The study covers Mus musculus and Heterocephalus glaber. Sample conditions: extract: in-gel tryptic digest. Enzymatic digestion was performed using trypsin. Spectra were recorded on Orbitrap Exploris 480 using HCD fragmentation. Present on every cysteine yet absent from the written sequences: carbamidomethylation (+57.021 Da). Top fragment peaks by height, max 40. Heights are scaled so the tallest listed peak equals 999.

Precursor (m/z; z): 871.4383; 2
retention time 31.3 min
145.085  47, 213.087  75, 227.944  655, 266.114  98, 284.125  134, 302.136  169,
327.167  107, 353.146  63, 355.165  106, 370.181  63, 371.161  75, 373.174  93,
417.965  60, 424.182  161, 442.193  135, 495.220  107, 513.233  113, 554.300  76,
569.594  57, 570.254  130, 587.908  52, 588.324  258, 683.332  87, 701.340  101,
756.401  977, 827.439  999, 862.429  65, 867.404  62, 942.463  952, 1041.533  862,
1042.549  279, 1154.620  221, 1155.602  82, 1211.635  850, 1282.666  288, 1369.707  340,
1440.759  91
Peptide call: Q(deam)TAASAGLVDAPAPSAASR (99%)
Precursor mass error: -1.3 ppm; Share of listed intensity explained: 76%; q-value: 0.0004; Precursor neutral mass: 1740.862 Da
Ions assigned:
145.085  47 unknown, 213.087  75 b2-18, 227.944  655 unknown, 266.114  98 unknown, 284.125  134 b3-18, 302.136  169 b3,
327.167  107 internal-APSA, 353.146  63 unknown, 355.165  106 b4-18, 370.181  63 unknown, 371.161  75 unknown, 373.174  93 b4,
417.965  60 unknown, 424.182  161 unknown, 442.193  135 b5-18, 495.220  107 unknown, 513.233  113 b6-18, 554.300  76 unknown,
569.594  57 unknown, 570.254  130 b7-18, 587.908  52 unknown, 588.324  258 unknown, 683.332  87 b8-18, 701.340  101 b8,
756.401  977 y8, 827.439  999 y9, 862.429  65 precursor-18(2+), 867.404  62 unknown, 942.463  952 y10, 1041.533  862 y11,
1042.549  279 unknown, 1154.620  221 y12, 1155.602  82 unknown, 1211.635  850 y13, 1282.666  288 y14, 1369.707  340 y15,
1440.759  91 y16